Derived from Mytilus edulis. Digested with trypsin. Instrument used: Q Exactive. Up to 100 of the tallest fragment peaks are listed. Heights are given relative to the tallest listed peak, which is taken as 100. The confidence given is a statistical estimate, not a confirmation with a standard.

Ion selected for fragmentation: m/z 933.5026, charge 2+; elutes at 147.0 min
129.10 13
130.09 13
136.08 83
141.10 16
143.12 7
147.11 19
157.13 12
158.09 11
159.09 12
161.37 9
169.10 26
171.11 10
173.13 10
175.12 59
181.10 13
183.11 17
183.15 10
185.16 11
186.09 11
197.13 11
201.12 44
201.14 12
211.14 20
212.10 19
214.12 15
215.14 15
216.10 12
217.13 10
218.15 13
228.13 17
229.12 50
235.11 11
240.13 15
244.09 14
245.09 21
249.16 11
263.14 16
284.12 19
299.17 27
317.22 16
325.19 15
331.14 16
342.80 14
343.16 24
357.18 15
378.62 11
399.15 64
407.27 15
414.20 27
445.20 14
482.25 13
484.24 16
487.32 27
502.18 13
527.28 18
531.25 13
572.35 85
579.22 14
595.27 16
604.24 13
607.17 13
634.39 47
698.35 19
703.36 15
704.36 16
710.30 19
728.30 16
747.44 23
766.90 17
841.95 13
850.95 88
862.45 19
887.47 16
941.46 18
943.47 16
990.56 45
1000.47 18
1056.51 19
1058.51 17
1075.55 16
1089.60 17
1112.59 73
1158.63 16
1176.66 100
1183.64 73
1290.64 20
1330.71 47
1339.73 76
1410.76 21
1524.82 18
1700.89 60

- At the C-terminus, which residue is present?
  Lysine, K.

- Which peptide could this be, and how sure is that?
  IDINAYSVNEIFGLGLK
Match confidence: almost certain

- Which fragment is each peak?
  y1 = 147.11 | y3 = 317.22 | y5 = 487.32 | y6 = 634.39 | y9 = 990.56 | y11 = 1176.66 | y12 = 1339.73 | y13 = 1410.76 | y14 = 1524.82 | b2 = 229.12 | b5 = 527.28 | y1-H2O = 129.10 | y1-NH3 = 130.09 | y11-H2O = 1158.63 | a2 = 201.12 | int GLG = 228.13 | int INA = 299.17 | int DIN = 343.16 | int NEI = 357.18 | int DINA = 414.20 | imm. Y = 136.08

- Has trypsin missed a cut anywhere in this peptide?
  Zero.

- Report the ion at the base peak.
  Assignment for m/z 1176.66: y11, i.e. the last 11 residues (SVNEIFGLGLK), charge 1+.

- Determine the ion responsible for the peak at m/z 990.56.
  The peak at m/z 990.56 is the ion y9, which here means the last 9 residues (NEIFGLGLK), charge 1+.